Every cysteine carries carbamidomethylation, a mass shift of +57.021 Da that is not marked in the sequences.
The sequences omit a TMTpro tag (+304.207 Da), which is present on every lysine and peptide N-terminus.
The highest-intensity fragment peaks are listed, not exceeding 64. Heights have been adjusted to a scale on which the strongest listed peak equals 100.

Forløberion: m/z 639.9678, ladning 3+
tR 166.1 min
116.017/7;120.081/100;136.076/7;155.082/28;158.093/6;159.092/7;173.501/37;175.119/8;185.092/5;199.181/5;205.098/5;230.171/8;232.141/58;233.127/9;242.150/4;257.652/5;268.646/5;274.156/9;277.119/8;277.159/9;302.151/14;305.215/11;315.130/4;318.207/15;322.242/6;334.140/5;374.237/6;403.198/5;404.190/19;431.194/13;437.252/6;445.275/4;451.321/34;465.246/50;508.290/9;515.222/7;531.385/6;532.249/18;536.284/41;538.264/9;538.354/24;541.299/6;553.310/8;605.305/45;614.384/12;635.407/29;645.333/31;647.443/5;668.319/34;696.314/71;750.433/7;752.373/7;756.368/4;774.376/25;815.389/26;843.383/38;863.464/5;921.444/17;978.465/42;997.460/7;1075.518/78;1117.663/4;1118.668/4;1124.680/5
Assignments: 120.08 (imm F); 155.08 (int(PG)); 158.09 (y1-17); 175.12 (y1); 205.10 (int(GF)); 232.14 (y2); 242.15 (int(LQ)); 277.12 (int(FE)); 302.15 (int(FPG)); 305.22 (intact tag); 334.14 (int(GFE)); 404.19 (y4); 431.19 (int(PGFE)); 437.25 (a1); 465.25 (b1); 508.29 (a2); 515.22 (y5-17); 532.25 (y5); 536.28 (b2); 538.26 (y10^2); 645.33 (y6); 668.32 (a3); 696.31 (b3); 756.37 (y7-18); 774.38 (y7); 815.39 (a4); 843.38 (b4); 921.44 (y8); 978.47 (y9); 997.46 (b6); 1075.52 (y10)
Interpretation: CACFPGFELQGDGR, probability 0.99
Mods: only the fixed ones; Calculated monoisotopic mass: 1916.8834 Da; Precursor mass error: -0.9 ppm; Species: Mus musculus; Measured neutral mass: 1916.882 Da; Order taken from the database: G11-D12

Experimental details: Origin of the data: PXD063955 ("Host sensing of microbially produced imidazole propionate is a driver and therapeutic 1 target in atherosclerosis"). The sample analysed here came from Mus musculus. The peptides result from digestion with trypsin. Peptides were fragmented with HCD and the spectra were recorded on Orbitrap Fusion.